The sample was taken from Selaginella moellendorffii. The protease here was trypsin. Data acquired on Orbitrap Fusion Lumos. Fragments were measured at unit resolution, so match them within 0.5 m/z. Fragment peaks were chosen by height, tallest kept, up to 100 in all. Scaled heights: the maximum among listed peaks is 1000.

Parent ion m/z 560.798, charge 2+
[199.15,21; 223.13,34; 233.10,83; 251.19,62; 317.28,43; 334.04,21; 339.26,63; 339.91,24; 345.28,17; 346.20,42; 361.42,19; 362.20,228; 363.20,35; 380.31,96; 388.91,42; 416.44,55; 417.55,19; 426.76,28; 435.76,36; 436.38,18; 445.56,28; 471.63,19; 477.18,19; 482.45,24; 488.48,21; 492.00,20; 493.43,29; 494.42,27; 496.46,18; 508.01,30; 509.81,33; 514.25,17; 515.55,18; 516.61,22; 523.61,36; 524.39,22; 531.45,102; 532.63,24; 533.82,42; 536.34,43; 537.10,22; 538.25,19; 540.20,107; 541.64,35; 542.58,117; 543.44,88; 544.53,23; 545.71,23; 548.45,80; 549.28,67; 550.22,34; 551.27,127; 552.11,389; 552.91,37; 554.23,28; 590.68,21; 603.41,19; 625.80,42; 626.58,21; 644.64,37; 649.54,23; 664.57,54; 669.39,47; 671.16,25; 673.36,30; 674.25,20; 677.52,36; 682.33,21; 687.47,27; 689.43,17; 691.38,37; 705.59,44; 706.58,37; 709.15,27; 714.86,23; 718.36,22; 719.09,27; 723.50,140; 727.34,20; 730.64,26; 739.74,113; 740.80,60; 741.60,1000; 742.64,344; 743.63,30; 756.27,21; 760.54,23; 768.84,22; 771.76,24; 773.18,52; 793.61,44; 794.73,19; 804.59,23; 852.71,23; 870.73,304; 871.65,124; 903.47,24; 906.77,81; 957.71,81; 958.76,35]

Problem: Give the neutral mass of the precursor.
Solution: The expression (m/z − 1.00728) × 2 evaluates to 1119.581 Da.

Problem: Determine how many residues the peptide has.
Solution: It has 10 residues.

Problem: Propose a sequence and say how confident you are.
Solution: YSEPIDVVAK [99%]

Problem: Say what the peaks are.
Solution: y7 = 741.60, precursor-H2O 2+ = 552.11, y7 M+1 = 742.64, y8 = 870.73, b3-H2O = 362.20, y7-H2O = 723.50, y8 M+1 = 871.65, y5 = 531.45, b3 = 380.31, b2-H2O = 233.10, y9 = 957.71, b2 = 251.19, y4 = 416.44, y3 = 317.28, y9 M+1 = 958.76, b3-H2O M+1 = 363.20, b6-H2O = 687.47, y5 M+1 = 532.63, y8-H2O = 852.71, b7 = 804.59, y4 M+1 = 417.55